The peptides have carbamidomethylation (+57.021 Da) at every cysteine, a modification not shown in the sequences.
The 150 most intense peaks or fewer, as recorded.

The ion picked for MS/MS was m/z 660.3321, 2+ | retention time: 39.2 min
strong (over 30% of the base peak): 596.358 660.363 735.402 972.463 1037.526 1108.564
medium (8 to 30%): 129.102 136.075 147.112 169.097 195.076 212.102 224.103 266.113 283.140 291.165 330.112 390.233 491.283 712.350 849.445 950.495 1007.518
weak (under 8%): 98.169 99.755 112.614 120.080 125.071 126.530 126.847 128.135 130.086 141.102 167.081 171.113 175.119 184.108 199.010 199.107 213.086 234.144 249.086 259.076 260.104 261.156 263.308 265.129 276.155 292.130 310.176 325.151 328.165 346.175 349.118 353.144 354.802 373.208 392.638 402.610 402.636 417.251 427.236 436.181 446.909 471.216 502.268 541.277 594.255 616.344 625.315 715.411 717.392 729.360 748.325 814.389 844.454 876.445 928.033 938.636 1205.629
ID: NPASTNPFTVGSK
Estimated probability: 0.99
Next best: none
Theoretical neutral mass: 1318.6517 Da
Precursor mass error: -1.6 ppm
Intensity explained: 60%
Cleavages seen: 11 of 12
Precursor neutral mass: 1318.650 Da
Residues whose order the peaks leave open: P7-F8
Fragment ions: y1 (147.112) | y2 (234.144) | y3 (291.165) | y4 (390.233) | y5 (491.283) | y7 (735.402) | y8 (849.445) | y9 (950.495) | y10 (1037.526) | y11 (1108.564) | y12 (1205.629) | b2 (212.102) | b3 (283.140) | b5 (471.216) | y1-H2O (129.102) | y1-NH3 (130.086) | y4-NH3 (373.208) | y7-H2O (717.392) | b2-NH3 (195.076) | b3-H2O (265.129) | b3-NH3 (266.113) | b4-NH3 (353.144) | a2 (184.108) | int(PA-CO) (141.102) | int(PA) (169.097) | int(PFT-H2O) (328.165) | int(PFT) (346.175) | int(PFTVG) (502.268) | imm. F (120.080)
Probable second peptide in the scan: SNM(ox)PYSLSDYK (2+, m/z 660.79): y2 (310.176) | b3 (349.118) | y5 (625.315) | y6 (712.350) | y8 (972.463)

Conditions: Taxonomy: Schistosoma mansoni. Experimental condition: material: esophageal fragment of adult worm; time: adult, 45 days after mouse infection. Proteins were cut into peptides with trypsin. Spectra were acquired on Q Exactive HF.